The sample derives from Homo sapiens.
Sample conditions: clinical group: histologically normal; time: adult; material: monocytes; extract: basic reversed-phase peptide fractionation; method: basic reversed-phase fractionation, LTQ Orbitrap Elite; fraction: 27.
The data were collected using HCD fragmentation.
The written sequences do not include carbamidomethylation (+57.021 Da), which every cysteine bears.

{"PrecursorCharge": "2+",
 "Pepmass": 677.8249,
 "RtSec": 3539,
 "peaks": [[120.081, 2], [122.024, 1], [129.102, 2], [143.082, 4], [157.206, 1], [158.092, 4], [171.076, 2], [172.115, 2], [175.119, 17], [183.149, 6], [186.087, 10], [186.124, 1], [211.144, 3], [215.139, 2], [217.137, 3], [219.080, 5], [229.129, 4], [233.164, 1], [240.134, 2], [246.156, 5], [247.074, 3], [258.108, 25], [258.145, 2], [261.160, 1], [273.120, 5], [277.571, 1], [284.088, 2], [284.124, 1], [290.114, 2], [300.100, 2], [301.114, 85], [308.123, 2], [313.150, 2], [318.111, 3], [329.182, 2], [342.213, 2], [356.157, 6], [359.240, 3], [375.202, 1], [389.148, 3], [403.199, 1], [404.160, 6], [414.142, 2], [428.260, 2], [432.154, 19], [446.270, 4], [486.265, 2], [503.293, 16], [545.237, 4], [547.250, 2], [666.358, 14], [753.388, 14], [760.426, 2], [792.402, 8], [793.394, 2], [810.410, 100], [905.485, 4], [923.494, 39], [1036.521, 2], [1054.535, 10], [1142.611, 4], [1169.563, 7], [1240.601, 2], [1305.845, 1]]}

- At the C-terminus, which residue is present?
  The residue is arginine (R).

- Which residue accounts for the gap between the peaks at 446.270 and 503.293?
  For a gap of 57.023, the match is glycine (G), with residue mass 57.021.

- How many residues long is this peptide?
  The peptide is 13 residues long.

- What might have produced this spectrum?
  (carb)-AADMLGSYGSLAR (confidence 0.99)

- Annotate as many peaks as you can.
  [(158.09, "a2"), (175.12, "y1"), (186.09, "b2"), (219.08, "int. DM-CO"), (229.13, "y2-NH3"), (240.13, "int. LGS-H2O"), (246.16, "y2"), (247.07, "int. DM"), (258.15, "int. LGS"), (273.12, "a3"), (290.11, "int. GSY-H2O"), (301.11, "b3"), (308.12, "int. GSY"), (318.11, "int. ADM"), (329.18, "int. GSLA"), (342.21, "y3-NH3"), (359.24, "y3"), (404.16, "a4"), (414.14, "b4-H2O"), (428.26, "y4-H2O"), (432.15, "b4"), (446.27, "y4"), (486.27, "y5-NH3"), (503.29, "y5"), (545.24, "b5"), (666.36, "y6"), (753.39, "y7"), (792.40, "y8-H2O"), (810.41, "y8"), (905.49, "y9-H2O"), (923.49, "y9"), (1036.52, "y10-H2O"), (1054.54, "y10"), (1169.56, "y11"), (1240.60, "y12")]

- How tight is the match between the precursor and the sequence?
  The m/z calculates to 677.8246, so the error is +0.4 ppm.